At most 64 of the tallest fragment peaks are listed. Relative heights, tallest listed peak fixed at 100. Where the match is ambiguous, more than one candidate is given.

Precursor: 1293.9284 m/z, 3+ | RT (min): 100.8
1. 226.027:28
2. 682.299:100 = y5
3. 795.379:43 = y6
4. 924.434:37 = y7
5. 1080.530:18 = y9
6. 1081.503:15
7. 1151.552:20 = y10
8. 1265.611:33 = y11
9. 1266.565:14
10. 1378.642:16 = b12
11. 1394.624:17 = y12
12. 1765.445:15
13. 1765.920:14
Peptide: LVC[Carbamidomethyl]PDGVEHELEASSDTYILDAAENAGVELPYSC[Carbamidomethyl]R
Confidence: 60%
Other contenders: none
Neutral mass: 3878.763 Da

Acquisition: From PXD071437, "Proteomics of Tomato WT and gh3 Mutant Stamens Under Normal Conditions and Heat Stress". The sample material stems from Solanum lycopersicum. The sample: strain: Micro-Tom; material: stamens from 10 mm floral buds. Digestion was done with trypsin. Spectrometer: Q Exactive.